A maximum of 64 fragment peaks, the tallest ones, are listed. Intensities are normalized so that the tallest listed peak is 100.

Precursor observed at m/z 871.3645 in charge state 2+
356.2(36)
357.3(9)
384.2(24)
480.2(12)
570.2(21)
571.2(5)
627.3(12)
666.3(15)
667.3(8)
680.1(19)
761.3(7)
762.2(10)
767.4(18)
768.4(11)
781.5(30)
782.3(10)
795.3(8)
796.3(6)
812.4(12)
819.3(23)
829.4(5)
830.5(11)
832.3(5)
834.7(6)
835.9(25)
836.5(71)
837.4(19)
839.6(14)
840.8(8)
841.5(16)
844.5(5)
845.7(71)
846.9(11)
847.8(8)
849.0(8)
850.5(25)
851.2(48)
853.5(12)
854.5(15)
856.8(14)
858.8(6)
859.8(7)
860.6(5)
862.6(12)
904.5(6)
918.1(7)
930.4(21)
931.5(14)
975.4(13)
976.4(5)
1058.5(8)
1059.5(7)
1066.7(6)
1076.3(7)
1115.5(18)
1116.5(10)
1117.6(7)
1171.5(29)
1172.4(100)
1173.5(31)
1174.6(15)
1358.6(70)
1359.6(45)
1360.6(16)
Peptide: (+57.02)-YYWGGQYTWDM(+15.99)AK
Confidence: probable
Molecular formula: C82H104N18O23S
Bonds covered: 8 of 12
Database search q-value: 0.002
Protein: Fibrinogen beta chain (FGB, P02675)
Position in protein: 446-458
Precursor neutral mass: 1740.714 Da
Annotation: {"356.2": "a2", "384.2": "b2 or y6(2+)", "480.2": "y4", "570.2": "b3", "571.2": "b3 isotope", "627.3": "b4", "666.3": "y5 or b5-18", "761.3": "y12(2+)", "767.4": "y6", "768.4": "y6 isotope", "795.3": "b6-17", "812.4": "b6", "862.6": "p-18(2+)", "930.4": "y7", "931.5": "y7 isotope", "975.4": "b7", "976.4": "b7 isotope", "1058.5": "y8 or b8-18", "1076.3": "b8", "1115.5": "y9", "1116.5": "y9 isotope", "1172.4": "y10", "1173.5": "y10 isotope", "1358.6": "y11", "1359.6": "y11 isotope"}

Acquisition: Sample: Homo sapiens. The sample: material: brain tissue; extract: decellularized extracellular matrix. Enzyme: trypsin. Acquired on LTQ Orbitrap Velos with CID. Fragment masses are of low resolution, good to about 0.5 m/z.